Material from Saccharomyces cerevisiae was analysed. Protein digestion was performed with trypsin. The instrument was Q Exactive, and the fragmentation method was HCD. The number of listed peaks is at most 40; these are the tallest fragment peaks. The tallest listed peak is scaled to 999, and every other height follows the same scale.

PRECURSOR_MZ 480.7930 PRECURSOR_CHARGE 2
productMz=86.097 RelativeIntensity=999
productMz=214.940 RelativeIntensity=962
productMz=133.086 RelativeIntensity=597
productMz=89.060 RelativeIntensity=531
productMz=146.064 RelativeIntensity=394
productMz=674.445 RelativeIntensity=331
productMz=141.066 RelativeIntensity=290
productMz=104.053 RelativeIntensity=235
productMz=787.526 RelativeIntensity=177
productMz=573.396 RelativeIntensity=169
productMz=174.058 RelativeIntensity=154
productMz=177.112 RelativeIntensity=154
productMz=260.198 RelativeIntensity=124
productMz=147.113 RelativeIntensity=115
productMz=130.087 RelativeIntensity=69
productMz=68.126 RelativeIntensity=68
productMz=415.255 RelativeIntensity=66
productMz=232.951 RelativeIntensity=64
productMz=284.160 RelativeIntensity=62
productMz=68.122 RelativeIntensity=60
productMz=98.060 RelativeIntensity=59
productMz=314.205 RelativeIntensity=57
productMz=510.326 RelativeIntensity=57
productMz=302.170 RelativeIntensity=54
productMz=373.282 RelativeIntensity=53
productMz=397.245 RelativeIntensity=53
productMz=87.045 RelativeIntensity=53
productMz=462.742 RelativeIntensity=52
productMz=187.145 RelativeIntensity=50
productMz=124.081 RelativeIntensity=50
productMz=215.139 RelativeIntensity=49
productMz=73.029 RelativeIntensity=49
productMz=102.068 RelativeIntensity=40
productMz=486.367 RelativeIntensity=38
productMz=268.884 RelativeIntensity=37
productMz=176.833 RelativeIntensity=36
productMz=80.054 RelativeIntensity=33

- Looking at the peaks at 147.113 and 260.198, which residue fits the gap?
  Observed 113.085, residue mass 113.084, matched to leucine or isoleucine (L/I).

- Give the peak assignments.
  y1 147.113
y2 260.198
y3 373.282
y4 486.367
y5 573.396
y6 674.445
y7 787.526
b1 174.058
y1-NH3 130.087
a1 146.064
int(LT-CO) 187.145
int(LT) 215.139
int(LTS-H2O) 284.160
int(LTS) 302.170
int(SIL) 314.205
int(LTSI) 415.255
imm(L/I) 86.097
imm(M) 104.053

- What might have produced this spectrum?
  (ac)-MLTSILIK - 0.99

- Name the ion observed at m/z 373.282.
  Peak m/z 373.282 -> y3: the last 3 residues (LIK), charge 1+.